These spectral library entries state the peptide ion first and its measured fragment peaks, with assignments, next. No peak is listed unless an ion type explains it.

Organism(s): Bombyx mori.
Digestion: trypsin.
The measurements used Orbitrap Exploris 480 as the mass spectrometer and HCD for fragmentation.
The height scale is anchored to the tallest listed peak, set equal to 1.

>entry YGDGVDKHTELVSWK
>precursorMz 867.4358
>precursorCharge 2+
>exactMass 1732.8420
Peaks
159.093 : 0.698 (immonium W)
221.093 : 0.127 (b2)
244.131 : 0.165 (int(DK))
246.125 : 0.192 (int(SW-CO))
274.121 : 0.172 (int(SW))
316.167 : 0.124 (y2-NH3)
329.148 : 0.116 (int(GDGV))
333.194 : 0.628 (y2)
336.121 : 0.186 (b3)
393.143 : 0.208 (b4)
420.227 : 1.000 (y3)
464.217 : 0.330 (a5)
492.210 : 0.106 (b5)
519.296 : 0.223 (y4)
551.749 : 0.104 (b10(2+))
607.239 : 0.154 (b6)
632.384 : 0.128 (y5)
692.837 : 0.159 (b13-NH3(2+))
699.877 : 0.087 (y12(2+))
735.334 : 0.096 (b7)
761.426 : 0.081 (y6)
854.387 : 0.215 (b8-H2O)
858.931 : 0.345 (precursor-NH3(2+))
862.473 : 0.212 (y7)
981.528 : 0.083 (y8-H2O)
982.526 : 0.100 (y8-H2O isotope)
999.534 : 0.294 (y8)
1102.493 : 0.091 (b10)
1127.631 : 0.101 (y9)
1215.576 : 0.126 (b11)
1242.655 : 0.128 (y10)
1314.643 : 0.154 (b12)
1384.665 : 0.207 (b13-NH3)
$$$$
Probability correct: 99%

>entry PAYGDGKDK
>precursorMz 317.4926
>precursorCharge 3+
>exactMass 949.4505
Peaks
101.108 : 0.064 (immonium K)
129.103 : 1.000 (y1-H2O)
130.087 : 0.291 (y1-NH3)
136.077 : 0.658 (immonium Y)
141.103 : 0.167 (a2)
147.114 : 0.501 (y1)
169.098 : 0.128 (b2)
187.109 : 0.053 (y3-NH3(2+))
224.133 : 0.083 (y4(2+))
262.141 : 0.097 (y2)
391.689 : 0.046 (y7(2+))
447.261 : 0.057 (y4)
619.309 : 0.171 (y6)
$$$$
Probability correct: 98%

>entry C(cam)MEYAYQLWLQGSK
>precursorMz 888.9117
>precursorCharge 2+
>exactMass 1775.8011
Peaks
159.093 : 0.123 (immonium W)
234.147 : 0.085 (y2)
242.152 : 0.095 (int(QL))
261.092 : 0.131 (int(ME))
264.085 : 0.809 (a2)
291.170 : 0.537 (y3)
292.080 : 0.813 (b2)
292.130 : 0.148 (int(YQ))
300.173 : 0.107 (int(LW))
363.169 : 0.114 (int(AYQ))
393.129 : 0.072 (a3)
401.217 : 0.131 (y4-H2O)
402.203 : 0.218 (y4-NH3)
403.112 : 0.074 (b3-H2O)
405.217 : 0.096 (int(YQL))
419.229 : 0.386 (y4)
421.124 : 1.000 (b3)
424.157 : 0.084 (int(MEY))
428.233 : 0.086 (int(QLW))
476.253 : 0.088 (int(AYQL))
532.313 : 0.497 (y5)
584.188 : 0.129 (b4)
655.221 : 0.081 (b5)
718.394 : 0.495 (y6)
831.480 : 0.334 (y7)
942.513 : 0.140 (y8-NH3)
959.538 : 0.243 (y8)
1122.602 : 0.429 (y9)
1193.641 : 0.364 (y10)
1356.706 : 0.242 (y11)
1485.749 : 0.168 (y12)
$$$$
Probability correct: 99%

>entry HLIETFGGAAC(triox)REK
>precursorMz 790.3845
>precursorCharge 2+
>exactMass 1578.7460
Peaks
199.182 : 0.048 (int(LI-CO))
223.157 : 0.798 (a2)
227.177 : 0.027 (int(LI))
251.152 : 1.000 (b2)
258.146 : 0.031 (y2-H2O)
276.158 : 0.039 (y2)
286.151 : 0.025 (int(RE))
346.226 : 0.292 (b3-H2O)
364.237 : 0.208 (b3)
414.250 : 0.057 (y3-H2O)
432.259 : 0.215 (y3)
493.281 : 0.111 (b4)
576.319 : 0.049 (b5-H2O)
583.255 : 0.183 (y4)
594.330 : 0.043 (b5)
654.293 : 0.088 (y5)
723.388 : 0.034 (b6-H2O)
725.330 : 0.054 (y6)
741.395 : 0.033 (b6)
821.362 : 0.027 (y8-H2O)
822.354 : 0.045 (y8-NH3)
839.373 : 0.214 (y8)
840.377 : 0.227 (y8 isotope)
926.481 : 0.028 (b9)
986.445 : 0.080 (y9)
997.523 : 0.032 (b10)
1087.496 : 0.080 (y10)
1198.520 : 0.031 (y11-H2O)
1216.541 : 0.055 (y11)
1312.603 : 0.033 (y12-NH3)
1329.622 : 0.081 (y12)
$$$$
Probability correct: 90%

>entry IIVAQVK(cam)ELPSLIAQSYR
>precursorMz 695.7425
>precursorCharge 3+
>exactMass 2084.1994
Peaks
157.098 : 0.063 (int(PS-CO))
167.082 : 0.061 (int(PS-H2O))
171.114 : 0.062 (int(VA))
175.120 : 0.204 (y1)
183.150 : 0.086 (int(LP-CO))
185.093 : 0.082 (int(PS))
185.166 : 0.088 (int(IV-CO))
199.182 : 1.000 (a2)
200.104 : 0.113 (int(AQ))
211.146 : 0.048 (int(LP))
213.161 : 0.049 (int(IV))
215.140 : 0.094 (int(EL-CO))
227.177 : 0.580 (b2)
243.135 : 0.109 (int(EL))
280.168 : 0.058 (int(LPS-H2O))
298.179 : 0.056 (int(LPS))
299.174 : 0.226 (int(VAQ))
326.247 : 0.093 (b3)
398.243 : 0.046 (int(VAQV))
425.216 : 0.080 (y3)
428.255 : 0.048 (int(K(cam)EL))
517.789 : 0.057 (y9(2+))
553.276 : 0.171 (y4)
624.313 : 0.545 (y5)
737.400 : 0.365 (y6)
836.471 : 0.045 (y14-NH3(2+))
850.484 : 0.136 (y7)
880.495 : 0.071 (y15(2+))
930.031 : 0.083 (y16(2+))
937.519 : 0.213 (y8)
1034.570 : 0.910 (y9)
1051.659 : 0.143 (b9)
1147.655 : 0.185 (y10)
1276.700 : 0.235 (y11)
1461.820 : 0.126 (y12)
$$$$
Probability correct: 90%